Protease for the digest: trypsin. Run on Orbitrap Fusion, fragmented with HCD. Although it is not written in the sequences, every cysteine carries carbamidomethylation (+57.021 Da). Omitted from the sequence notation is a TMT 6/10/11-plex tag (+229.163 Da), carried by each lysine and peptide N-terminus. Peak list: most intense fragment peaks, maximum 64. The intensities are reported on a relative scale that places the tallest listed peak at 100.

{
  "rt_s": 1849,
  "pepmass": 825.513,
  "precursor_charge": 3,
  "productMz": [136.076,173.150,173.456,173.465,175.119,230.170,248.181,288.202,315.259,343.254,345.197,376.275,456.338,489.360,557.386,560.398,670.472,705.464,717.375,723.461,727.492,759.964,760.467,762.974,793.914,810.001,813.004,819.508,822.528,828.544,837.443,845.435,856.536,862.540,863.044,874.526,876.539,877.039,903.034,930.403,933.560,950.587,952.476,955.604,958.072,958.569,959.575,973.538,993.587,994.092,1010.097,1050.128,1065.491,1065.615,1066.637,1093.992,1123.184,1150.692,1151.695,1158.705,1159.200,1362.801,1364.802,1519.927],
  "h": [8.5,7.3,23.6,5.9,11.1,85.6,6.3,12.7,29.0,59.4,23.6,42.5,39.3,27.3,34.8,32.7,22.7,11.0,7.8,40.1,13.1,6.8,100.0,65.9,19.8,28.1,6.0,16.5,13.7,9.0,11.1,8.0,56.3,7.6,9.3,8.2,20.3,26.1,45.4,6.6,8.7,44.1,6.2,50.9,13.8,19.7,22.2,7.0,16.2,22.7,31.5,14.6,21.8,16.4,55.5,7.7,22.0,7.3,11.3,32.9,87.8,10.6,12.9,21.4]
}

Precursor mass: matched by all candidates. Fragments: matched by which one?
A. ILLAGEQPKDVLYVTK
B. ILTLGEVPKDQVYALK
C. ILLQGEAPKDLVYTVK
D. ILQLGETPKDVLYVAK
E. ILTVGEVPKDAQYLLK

B
Matched b and y ions per candidate: 6 for A, 28 for B, 6 for C, 7 for D and 10 for E.

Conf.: 0.99
Peak identities:
760.47 → y9 2+
230.17 → intact tag
762.97 → b10 2+
343.25 → b1
856.54 → b6
1066.64 → y15 2+
955.60 → b7
903.03 → y12 2+
950.59 → y6
376.28 → y1
723.46 → y4
456.34 → b2
557.39 → b3
560.40 → y3
1010.10 → y14 2+
315.26 → a1
810.00 → y10 2+
489.36 → y2
877.04 → b12 2+ M+1
994.09 → b14 2+ M+1
670.47 → b4
959.58 → y13 2+
1519.93 → y9
876.54 → b12 2+
958.57 → b13 2+ M+1
819.51 → prec-H2O 3+
1065.62 → y7
993.59 → b14 2+
1050.13 → b15 2+
958.07 → b13 2+
822.53 → y5
727.49 → b5
705.46 → b9 2+
828.54 → a6
933.56 → y6-NH3
136.08 → Imm-Y
874.53 → y11 2+